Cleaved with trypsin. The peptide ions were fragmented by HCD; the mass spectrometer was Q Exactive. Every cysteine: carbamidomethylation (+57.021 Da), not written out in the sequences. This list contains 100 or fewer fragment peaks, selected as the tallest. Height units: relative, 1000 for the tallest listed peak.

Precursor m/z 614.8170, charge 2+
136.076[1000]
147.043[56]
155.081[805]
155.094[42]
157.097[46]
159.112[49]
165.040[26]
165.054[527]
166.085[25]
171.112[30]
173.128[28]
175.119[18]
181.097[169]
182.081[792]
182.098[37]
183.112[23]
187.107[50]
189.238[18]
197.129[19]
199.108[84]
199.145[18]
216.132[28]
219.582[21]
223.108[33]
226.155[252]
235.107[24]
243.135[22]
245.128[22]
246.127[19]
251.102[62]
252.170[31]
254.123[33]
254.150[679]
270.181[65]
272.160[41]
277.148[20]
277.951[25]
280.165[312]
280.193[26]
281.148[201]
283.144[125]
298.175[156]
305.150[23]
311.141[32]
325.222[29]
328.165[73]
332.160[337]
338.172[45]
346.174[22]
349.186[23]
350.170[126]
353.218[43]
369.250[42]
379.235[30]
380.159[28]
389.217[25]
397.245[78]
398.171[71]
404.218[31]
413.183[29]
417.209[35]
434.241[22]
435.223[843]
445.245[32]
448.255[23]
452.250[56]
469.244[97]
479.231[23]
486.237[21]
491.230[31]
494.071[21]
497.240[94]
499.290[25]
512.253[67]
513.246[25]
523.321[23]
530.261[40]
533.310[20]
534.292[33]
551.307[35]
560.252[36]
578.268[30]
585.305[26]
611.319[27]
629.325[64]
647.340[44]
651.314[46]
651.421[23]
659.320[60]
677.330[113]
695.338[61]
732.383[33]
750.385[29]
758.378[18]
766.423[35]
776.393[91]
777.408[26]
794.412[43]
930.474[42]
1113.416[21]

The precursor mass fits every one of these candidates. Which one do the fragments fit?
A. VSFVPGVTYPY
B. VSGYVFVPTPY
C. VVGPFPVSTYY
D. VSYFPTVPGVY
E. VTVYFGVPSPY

D, VSYFPTVPGVY. Compare the matched b and y ions: 2 for A, 2 for B, 3 for C, 10 for D and 2 for E.

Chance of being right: 0.99
Labelled peaks: 182.08 [y1] | 281.15 [y2] | 338.17 [y3] | 435.22 [y4] | 534.29 [y5] | 187.11 [b2] | 350.17 [b3] | 497.24 [b4] | 695.34 [b6] | 794.41 [b7] | 332.16 [b3-H2O] | 479.23 [b4-H2O] | 677.33 [b6-H2O] | 776.39 [b7-H2O] | 930.47 [b9-H2O] | 159.11 [a2] | 469.24 [a4] | 155.08 [int(PG)] | 157.10 [int(GV)] | 171.11 [int(PT-CO)] | 181.10 [int(PT-H2O)] | 197.13 [int(VP)] | 199.11 [int(PT)] | 223.11 [int(SY-CO)] | 245.13 [int(FP)] | 251.10 [int(SY)] | 254.15 [int(VPG)] | 280.17 [int(PTV-H2O)] | 283.14 [int(YF-CO)] | 298.18 [int(PTV)] | 311.14 [int(YF)] | 328.17 [int(FPT-H2O)] | 346.17 [int(FPT)] | 353.22 [int(VPGV)] | 380.16 [int(SYF-H2O)] | 398.17 [int(SYF)] | 445.25 [int(FPTV)] | 452.25 [int(PTVPG)] | 136.08 [Imm-Y]